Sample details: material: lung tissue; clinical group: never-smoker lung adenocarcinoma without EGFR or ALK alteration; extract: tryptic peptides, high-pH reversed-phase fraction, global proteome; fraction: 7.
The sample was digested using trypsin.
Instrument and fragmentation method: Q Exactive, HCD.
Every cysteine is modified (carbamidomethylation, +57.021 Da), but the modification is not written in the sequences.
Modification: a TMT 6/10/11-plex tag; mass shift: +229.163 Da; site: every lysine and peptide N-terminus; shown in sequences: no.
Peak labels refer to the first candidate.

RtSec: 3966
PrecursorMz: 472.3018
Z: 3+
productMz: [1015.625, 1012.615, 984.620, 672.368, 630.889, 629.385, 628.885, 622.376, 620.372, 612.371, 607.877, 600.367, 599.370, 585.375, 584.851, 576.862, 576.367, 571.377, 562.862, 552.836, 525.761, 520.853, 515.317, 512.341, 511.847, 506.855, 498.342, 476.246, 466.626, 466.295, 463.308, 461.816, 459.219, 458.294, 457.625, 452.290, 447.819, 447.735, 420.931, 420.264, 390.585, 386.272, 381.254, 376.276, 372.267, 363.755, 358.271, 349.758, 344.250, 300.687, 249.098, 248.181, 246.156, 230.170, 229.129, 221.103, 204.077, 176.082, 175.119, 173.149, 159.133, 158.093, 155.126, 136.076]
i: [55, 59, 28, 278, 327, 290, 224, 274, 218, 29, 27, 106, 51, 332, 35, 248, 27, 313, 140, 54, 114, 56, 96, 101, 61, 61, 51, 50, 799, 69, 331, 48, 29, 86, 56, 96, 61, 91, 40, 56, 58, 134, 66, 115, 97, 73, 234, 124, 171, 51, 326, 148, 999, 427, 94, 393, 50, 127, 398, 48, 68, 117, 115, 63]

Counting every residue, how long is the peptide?
It has 8 residues.

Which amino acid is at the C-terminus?
The residue is arginine (R).

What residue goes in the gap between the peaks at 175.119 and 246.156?
The observed gap, 71.037, agrees with the residue mass of alanine (A), 71.037.

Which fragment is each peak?
y1+ = 175.12, y2+ = 246.16, y4+ = 476.25, y6+ = 672.37, y7++ = 515.32, b1+ = 386.27, b2++ = 372.27, b5++ = 520.85, b6++ = 585.38, y1-NH3+ = 158.09, y2-NH3+ = 229.13, y4-NH3+ = 459.22, b2-NH3++ = 363.76, b4-NH3++ = 461.82, b5-H2O++ = 511.85, b5-NH3++ = 512.34, b6-H2O++ = 576.37, b6-NH3++ = 576.86, prec-H2O+++ = 466.30, prec-NH3+++ = 466.63, tag ion = 230.17

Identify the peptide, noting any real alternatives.
1. RKPVTEAR	very high, 99%

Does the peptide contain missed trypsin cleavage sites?
1, namely after R1.

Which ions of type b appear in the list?
b1, b2, b5 and b6.

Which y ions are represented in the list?
y1, y2, y4, y6 and y7.